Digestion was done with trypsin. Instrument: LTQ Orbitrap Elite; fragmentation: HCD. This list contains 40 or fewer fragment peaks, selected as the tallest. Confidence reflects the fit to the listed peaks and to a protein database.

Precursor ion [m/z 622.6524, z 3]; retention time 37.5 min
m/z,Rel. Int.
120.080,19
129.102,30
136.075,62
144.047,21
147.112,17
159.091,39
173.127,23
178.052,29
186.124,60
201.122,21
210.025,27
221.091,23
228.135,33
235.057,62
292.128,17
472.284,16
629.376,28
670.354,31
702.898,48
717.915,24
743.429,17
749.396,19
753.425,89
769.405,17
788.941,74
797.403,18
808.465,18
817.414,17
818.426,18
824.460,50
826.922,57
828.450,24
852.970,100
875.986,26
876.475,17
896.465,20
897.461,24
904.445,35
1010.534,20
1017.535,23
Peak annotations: 136.075 [immonium Y], 186.124 [a_2], 826.922 [y_14^2+], 129.102 [y_1-H2O], 147.112 [y_1], 769.405 [y_13^2+]
Match: NVDTELTKDQLLDAYK, 60%
Observed mass: 1864.935 Da